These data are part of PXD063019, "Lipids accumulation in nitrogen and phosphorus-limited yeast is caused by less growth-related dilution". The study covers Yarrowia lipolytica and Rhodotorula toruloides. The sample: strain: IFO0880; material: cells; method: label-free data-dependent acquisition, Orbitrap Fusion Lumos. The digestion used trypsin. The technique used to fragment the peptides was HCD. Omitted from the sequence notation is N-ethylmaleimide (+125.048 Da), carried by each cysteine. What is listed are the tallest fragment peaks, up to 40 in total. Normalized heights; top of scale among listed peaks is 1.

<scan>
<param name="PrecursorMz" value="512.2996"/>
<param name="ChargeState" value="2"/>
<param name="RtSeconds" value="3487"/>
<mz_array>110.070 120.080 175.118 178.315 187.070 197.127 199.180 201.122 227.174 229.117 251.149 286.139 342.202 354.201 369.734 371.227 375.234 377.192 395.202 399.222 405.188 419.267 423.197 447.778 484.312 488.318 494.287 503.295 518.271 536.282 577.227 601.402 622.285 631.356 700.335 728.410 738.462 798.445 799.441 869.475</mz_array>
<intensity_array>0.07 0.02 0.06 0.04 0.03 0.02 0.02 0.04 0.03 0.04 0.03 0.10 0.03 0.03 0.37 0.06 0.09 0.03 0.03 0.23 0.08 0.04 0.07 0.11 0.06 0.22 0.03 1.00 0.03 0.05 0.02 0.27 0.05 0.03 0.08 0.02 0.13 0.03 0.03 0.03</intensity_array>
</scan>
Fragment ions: 175.118 = y1 +R; 375.234 = y3 +SI; 488.318 = y4 +L; 601.402 = y5 +L; 738.462 = y6 +H; 369.734 = y6^2; 419.267 = y7^2 +V; 447.778 = y8^2 +G; 187.070 = b2 +EG; 286.139 = b3 +V; 423.197 = b4 +H; 536.282 = b5 +L; 405.188 = b4-H2O; 518.271 = b5-H2O; 631.356 = b6-H2O; 395.202 = a4; 503.295 = precursor-H2O^2; 199.180 = internal-LL-CO; 201.122 = internal-LS; 227.174 = internal-LL; 251.149 = internal-HL; 110.070 = imm. H
Candidate sequences:
1. EGVHLLSIR | very strong
PTMs: none
Monoisotopic mass: 1022.5873 Da
Precursor mass error: -2.6 ppm
Matched intensity: 77%
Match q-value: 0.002
Neutral mass: 1022.585 Da
Termini: one end was not made by the enzyme
Order taken from the database: S7-I8